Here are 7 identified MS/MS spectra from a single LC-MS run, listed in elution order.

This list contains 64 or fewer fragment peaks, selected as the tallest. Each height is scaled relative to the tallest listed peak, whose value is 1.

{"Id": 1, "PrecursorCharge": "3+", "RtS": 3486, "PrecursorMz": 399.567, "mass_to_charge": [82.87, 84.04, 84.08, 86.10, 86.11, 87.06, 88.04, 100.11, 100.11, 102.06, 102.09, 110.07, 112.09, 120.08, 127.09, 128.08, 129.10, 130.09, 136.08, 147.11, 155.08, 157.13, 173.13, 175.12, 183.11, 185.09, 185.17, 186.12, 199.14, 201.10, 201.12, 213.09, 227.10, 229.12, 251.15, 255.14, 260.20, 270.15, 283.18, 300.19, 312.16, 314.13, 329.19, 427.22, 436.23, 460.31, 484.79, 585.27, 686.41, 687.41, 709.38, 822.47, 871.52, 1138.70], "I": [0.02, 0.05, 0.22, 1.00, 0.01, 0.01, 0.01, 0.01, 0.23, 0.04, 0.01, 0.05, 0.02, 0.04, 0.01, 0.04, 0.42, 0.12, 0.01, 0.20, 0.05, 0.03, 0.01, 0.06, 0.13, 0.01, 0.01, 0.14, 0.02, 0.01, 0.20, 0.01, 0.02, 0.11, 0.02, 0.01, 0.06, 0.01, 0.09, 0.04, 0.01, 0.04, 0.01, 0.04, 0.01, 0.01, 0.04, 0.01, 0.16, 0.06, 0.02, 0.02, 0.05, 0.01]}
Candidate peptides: {"IDPGKPESILK": "99%"}
Peak identities:
84.04 → immonium E-H2O
84.08 → immonium K-NH3
86.10 → immonium L/I
88.04 → immonium D
102.06 → immonium E
127.09 → internal PG-CO
129.10 → y1-H2O
130.09 → y1-NH3
147.11 → y1
155.08 → internal PG
185.09 → internal DP-CO
186.12 → internal GK
201.12 → a2
213.09 → internal DP
227.10 → internal PE
229.12 → b2
260.20 → y2
283.18 → internal PGK
314.13 → internal PES
427.22 → internal PESI
460.31 → y4
484.79 → y9++
686.41 → y6
871.52 → y8

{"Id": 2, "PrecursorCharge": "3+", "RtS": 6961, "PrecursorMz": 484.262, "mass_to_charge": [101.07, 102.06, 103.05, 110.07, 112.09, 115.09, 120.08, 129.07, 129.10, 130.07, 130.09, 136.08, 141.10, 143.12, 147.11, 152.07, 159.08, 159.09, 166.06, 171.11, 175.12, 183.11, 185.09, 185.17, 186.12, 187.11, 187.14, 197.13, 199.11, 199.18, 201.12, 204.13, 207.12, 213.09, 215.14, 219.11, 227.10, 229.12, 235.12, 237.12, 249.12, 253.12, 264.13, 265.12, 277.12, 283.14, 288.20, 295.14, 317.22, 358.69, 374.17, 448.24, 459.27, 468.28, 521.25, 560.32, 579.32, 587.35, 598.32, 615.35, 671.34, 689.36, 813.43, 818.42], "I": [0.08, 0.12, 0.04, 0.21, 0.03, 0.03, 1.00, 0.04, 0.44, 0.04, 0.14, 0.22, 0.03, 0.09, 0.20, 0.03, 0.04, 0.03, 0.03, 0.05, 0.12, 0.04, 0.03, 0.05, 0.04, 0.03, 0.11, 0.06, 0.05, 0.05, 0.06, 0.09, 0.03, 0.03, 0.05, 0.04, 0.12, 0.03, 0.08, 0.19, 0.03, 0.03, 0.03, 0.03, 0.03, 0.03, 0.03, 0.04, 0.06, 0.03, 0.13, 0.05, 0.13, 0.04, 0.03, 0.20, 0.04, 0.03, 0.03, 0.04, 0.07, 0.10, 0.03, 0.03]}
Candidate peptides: {"KLPEFFETGNIR": "99%"}
Peak identities:
102.06 → immonium E
112.09 → immonium R-NH3
120.08 → immonium F
175.12 → y1
288.20 → y2
374.17 → internal PEF
459.27 → y4
468.28 → b4
560.32 → y5
587.35 → a5
598.32 → b5-NH3
615.35 → b5
671.34 → y6-H2O
689.36 → y6
818.42 → y7-H2O

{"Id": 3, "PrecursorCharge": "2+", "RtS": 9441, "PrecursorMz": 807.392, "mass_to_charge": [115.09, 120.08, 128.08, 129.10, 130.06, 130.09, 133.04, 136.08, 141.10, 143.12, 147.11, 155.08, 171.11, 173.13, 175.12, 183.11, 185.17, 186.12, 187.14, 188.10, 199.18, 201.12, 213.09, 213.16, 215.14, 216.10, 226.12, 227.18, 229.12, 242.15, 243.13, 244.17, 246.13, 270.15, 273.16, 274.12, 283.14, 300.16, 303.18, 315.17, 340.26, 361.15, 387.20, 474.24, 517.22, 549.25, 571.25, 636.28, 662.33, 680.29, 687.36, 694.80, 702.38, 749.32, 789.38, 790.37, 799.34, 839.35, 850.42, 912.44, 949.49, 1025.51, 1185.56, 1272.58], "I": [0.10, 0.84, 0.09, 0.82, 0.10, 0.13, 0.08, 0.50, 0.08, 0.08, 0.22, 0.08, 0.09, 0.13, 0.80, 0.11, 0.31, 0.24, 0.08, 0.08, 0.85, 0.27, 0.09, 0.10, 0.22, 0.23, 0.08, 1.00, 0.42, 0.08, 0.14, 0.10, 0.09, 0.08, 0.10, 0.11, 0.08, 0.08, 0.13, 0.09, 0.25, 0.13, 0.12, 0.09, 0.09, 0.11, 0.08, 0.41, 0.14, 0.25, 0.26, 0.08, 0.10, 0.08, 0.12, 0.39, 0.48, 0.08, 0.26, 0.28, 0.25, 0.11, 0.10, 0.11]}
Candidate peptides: {"LDLSC[Carbamidomethyl]LIYSGKEDT": "99%"}
Peak identities:
133.04 → immonium C(cam)
136.08 → immonium Y
201.12 → a2
229.12 → b2
273.16 → internal SGK
361.15 → internal LSC[Carbamidomethyl]
474.24 → internal LSC[Carbamidomethyl]L
549.25 → y5
571.25 → b5-H2O
636.28 → y6
799.34 → y7
912.44 → y8
1025.51 → y9
1185.56 → y10
1272.58 → y11

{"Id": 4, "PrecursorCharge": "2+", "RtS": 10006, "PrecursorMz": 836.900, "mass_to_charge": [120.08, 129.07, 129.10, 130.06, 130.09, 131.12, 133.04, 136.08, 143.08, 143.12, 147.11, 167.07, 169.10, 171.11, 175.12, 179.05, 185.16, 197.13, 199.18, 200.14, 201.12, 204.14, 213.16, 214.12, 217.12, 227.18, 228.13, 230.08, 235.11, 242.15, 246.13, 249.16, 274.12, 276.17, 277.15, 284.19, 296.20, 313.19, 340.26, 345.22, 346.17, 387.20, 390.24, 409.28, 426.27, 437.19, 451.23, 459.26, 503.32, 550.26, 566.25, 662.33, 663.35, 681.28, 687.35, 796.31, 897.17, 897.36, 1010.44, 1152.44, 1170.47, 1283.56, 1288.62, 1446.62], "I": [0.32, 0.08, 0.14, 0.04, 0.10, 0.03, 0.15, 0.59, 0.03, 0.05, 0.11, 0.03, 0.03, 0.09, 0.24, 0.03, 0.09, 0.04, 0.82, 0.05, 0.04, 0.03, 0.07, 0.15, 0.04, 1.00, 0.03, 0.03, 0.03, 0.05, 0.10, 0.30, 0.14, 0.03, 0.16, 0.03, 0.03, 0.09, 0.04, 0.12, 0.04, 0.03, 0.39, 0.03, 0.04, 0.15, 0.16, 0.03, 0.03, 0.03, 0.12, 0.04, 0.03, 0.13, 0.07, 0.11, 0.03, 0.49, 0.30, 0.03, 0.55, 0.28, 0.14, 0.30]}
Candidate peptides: {"IIYLC[Carbamidomethyl]ITDDDFER": "99%"}
Peak identities:
120.08 → immonium F
133.04 → immonium C(cam)
136.08 → immonium Y
175.12 → y1
199.18 → a2
227.18 → b2
246.13 → internal LC[Carbamidomethyl]-CO
249.16 → internal IY-CO
274.12 → internal LC[Carbamidomethyl]
277.15 → internal IY
387.20 → internal LC[Carbamidomethyl]I
390.24 → b3
437.19 → internal YLC[Carbamidomethyl]
451.23 → y3
503.32 → b4
550.26 → internal IYLC[Carbamidomethyl]
566.25 → y4
663.35 → b5
681.28 → y5
796.31 → y6
897.36 → y7
1010.44 → y8
1170.47 → y9
1283.56 → y10
1446.62 → y11

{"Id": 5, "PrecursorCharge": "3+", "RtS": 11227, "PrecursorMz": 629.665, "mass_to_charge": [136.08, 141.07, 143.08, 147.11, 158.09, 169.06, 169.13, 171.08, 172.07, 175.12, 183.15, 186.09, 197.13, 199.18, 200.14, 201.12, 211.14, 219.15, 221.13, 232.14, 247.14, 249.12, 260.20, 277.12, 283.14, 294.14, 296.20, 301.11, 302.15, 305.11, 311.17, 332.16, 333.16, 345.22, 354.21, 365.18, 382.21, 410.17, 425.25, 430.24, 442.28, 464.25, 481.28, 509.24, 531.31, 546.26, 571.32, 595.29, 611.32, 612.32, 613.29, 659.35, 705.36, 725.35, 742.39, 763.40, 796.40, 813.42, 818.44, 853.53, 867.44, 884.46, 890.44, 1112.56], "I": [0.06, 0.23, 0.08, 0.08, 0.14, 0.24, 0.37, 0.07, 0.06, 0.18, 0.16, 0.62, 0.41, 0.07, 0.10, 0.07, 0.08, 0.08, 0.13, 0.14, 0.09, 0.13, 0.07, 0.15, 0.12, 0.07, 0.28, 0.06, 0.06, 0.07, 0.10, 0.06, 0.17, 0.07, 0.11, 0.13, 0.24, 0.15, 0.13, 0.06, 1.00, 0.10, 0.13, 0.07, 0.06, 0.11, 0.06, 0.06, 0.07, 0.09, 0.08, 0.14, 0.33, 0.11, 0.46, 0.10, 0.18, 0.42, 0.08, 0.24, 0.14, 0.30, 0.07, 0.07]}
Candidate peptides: {"ANPVVFFDIAANGEPLGR": "99%"}
Peak identities:
143.08 → internal AA
158.09 → a2
169.06 → b2-NH3
169.13 → internal PV-CO
172.07 → internal NG
175.12 → y1
183.15 → internal PL-CO
186.09 → b2
197.13 → internal PV
211.14 → internal PL
219.15 → internal VF-CO
232.14 → y2
247.14 → internal VF
283.14 → b3
296.20 → internal PVV
301.11 → internal NGE
311.17 → internal NPV
345.22 → y3
354.21 → a4
365.18 → b4-NH3
382.21 → b4
410.17 → internal FFD
425.25 → y4-NH3
442.28 → y4
464.25 → b5-NH3
481.28 → b5
509.24 → internal VFFD
571.32 → y5
611.32 → b6-NH3
705.36 → internal PVVFFD
725.35 → y7-NH3
742.39 → y7
796.40 → y8-NH3
813.42 → y8
867.44 → y9-NH3
884.46 → y9
890.44 → b8
1112.56 → y11

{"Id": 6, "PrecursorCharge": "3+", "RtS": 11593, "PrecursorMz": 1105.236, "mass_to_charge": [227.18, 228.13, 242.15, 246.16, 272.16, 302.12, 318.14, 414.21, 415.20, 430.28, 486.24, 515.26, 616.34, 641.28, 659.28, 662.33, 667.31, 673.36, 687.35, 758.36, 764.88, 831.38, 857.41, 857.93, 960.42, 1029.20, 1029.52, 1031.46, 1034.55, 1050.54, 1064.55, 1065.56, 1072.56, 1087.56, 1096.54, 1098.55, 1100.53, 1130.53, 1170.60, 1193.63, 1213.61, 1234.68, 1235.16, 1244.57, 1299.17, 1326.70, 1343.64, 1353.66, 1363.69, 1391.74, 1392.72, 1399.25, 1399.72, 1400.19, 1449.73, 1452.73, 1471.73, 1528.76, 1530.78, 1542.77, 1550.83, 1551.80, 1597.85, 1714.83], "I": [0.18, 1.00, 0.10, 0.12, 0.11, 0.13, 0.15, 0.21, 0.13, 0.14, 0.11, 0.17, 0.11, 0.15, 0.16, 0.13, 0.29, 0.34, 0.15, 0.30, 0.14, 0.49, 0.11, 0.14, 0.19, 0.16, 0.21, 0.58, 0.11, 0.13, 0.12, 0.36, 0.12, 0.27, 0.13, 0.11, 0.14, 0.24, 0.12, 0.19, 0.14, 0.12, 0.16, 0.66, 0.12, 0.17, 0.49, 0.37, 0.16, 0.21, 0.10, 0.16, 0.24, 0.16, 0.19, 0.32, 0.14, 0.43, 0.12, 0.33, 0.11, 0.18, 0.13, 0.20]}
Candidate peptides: {"VQWTAEEKQLITGLWGKVNVAEC[Carbamidomethyl]GGEALAR": "90%"}
Peak identities:
228.13 → b2
246.16 → y2
272.16 → internal ITG
414.21 → b3
430.28 → y4
515.26 → b4
616.34 → y6
673.36 → y7
1029.52 → y28+++
1100.53 → b9
1213.61 → b10
1326.70 → b11
1530.78 → y15
1597.85 → b14

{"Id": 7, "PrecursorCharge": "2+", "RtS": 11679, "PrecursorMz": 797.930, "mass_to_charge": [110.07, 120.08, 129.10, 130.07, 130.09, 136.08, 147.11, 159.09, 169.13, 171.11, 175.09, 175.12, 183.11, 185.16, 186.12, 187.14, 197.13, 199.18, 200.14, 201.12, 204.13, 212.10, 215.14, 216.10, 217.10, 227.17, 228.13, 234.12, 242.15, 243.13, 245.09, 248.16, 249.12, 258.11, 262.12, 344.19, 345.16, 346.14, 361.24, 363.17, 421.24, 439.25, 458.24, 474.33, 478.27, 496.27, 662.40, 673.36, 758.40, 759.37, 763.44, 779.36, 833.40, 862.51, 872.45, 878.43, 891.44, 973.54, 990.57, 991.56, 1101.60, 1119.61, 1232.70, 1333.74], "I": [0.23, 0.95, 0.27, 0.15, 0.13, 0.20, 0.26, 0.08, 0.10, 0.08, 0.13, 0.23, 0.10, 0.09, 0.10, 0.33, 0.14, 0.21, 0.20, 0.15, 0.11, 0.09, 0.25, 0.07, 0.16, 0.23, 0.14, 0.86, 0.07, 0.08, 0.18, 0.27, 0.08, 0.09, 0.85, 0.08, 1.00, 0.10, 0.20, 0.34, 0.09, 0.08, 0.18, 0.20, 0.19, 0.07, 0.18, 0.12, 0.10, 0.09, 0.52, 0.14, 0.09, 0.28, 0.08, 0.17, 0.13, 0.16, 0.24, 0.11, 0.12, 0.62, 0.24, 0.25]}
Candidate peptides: {"NFTIEQVTGMLLTK": "99%"}
Peak identities:
120.08 → immonium F
129.10 → y1-H2O
130.09 → y1-NH3
147.11 → y1
183.11 → internal VT-H2O
187.14 → internal TI-CO
197.13 → internal TI-H2O
199.18 → internal LL-CO
200.14 → internal QV-CO
201.12 → internal VT
215.14 → internal TI
227.17 → internal LL
228.13 → internal QV
234.12 → a2
243.13 → internal IE
245.09 → b2-NH3
248.16 → y2
249.12 → internal FT
258.11 → internal EQ
262.12 → b2
345.16 → b3-H2O
346.14 → b3-NH3
361.24 → y3
363.17 → b3
458.24 → b4-H2O
474.33 → y4
763.44 → y7
862.51 → y8
973.54 → y9-NH3
990.57 → y9
1101.60 → y10-H2O
1119.61 → y10
1232.70 → y11
1333.74 → y12

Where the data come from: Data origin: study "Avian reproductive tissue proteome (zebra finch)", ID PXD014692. Species: Taeniopygia guttata. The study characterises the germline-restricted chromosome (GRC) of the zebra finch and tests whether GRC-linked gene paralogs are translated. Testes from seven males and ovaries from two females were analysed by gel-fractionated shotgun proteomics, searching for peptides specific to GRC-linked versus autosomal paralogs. Gonads dounced in RIPA buffer, 150 µg protein run on NuPAGE gel, 4 molecular-weight fractions per sample, in-gel trypsin digestion, StageTip desalting; EASY-nLC 1200 C18 215-min gradient, Q Exactive HF Top20 DDA, MaxQuant LFQ. The digestion used trypsin. The technique used to fragment the peptides was HCD.